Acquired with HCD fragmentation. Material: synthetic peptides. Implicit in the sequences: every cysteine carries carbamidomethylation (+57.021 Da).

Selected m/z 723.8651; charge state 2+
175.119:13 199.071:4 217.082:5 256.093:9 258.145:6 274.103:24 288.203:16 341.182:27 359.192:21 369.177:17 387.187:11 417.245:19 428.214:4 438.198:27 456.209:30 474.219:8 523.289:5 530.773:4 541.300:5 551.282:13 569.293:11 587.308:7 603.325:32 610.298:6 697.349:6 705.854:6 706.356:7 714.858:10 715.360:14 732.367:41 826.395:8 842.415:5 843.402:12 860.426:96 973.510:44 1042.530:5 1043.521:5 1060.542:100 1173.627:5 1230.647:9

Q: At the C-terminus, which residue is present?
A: Arginine [R].

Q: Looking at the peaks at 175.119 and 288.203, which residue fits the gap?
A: The gap amounts to 113.084; the matching residue is leucine or isoleucine (L/I) at residue mass 113.084.

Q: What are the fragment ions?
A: y1 at 175.119, y2 at 288.203, y3 at 417.245, y4 at 603.325, y5 at 732.367, y6 at 860.426, y7 at 973.510, y8 at 1060.542, y8^2+ at 530.773, y9 at 1173.627, y10 at 1230.647, b2 at 217.082, b3 at 274.103, b4 at 387.187, b5 at 474.219, b6 at 587.308, b7 at 715.360, y6-18 at 842.415, y6-17 at 843.402, y8-18 at 1042.530, y8-17 at 1043.521, b2-18 at 199.071, b3-18 at 256.093, b4-18 at 369.177, b5-18 at 456.209, b6-18 at 569.293, b7-18 at 697.349, b8-18 at 826.395, a4 at 359.192, prec-18^2+ at 714.858, int SGL at 258.145

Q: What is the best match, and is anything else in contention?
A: ESGLSIQEWELR
Conf.: near certain, 99%

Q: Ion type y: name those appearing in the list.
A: y1, y2, y3, y4, y5, y6, y7, y8, y9 and y10.

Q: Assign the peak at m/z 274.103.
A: The ion b3 accounts for m/z 274.103: the first 3 residues (ESG), charge 1+.

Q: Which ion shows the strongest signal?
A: That's y8 at m/z 1060.542, in other words the last 8 residues (SIQEWELR), charge 1+.